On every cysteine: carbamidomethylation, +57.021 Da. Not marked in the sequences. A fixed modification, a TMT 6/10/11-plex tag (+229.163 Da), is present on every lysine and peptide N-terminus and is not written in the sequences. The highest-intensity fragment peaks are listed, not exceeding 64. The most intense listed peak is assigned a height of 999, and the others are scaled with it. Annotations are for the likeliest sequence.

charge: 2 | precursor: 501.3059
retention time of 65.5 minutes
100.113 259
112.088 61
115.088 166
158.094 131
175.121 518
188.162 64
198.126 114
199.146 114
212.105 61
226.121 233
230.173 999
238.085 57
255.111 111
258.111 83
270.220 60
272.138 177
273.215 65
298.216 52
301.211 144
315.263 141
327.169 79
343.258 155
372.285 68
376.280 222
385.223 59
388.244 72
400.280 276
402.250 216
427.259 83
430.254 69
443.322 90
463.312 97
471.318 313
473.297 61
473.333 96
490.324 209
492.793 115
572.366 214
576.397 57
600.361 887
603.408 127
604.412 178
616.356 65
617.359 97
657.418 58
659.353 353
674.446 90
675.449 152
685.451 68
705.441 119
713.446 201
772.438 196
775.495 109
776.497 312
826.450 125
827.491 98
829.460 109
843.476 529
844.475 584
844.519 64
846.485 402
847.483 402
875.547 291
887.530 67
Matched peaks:
ion	m/z
y1 +R	175.12
y3 +LN	402.25
y6 +GAE	659.35
b1 +L	343.26
b2 +G	400.28
b3 +A	471.32
b4 +E	600.36
b5 +L	713.45
b6 +N	827.49
y1-NH3	158.09
y2-NH3	272.14
y3-NH3	385.22
a1	315.26
a2	372.29
a3	443.32
a4	572.37
a5	685.45
prec-NH3(2+)	492.79
int(GAE)	258.11
R-NH3 immonium	112.09
intact tag	230.17
Leading candidate: LGAELNR
Probability correct: 98%
PTMs: only the fixed ones | Chemical formula: C40[13C]4H77N12[15N]O13 | Intensity explained: 44% | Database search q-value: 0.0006 | Source protein: Peptidase U62 modulator of DNA gyrase (Dhaf_4088, B8FT81)

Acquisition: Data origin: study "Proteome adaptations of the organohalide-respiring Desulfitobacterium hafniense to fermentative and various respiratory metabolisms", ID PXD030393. The sample was sourced from Desulfitobacterium hafniense DCB-2. Experimental condition: strain: DCB-2; material: cells; extract: OFF-Gel peptide fraction; fraction: 06. Peptides were generated by digestion with trypsin. The mass spectrometer used was Orbitrap Fusion Lumos, with HCD as the fragmentation method.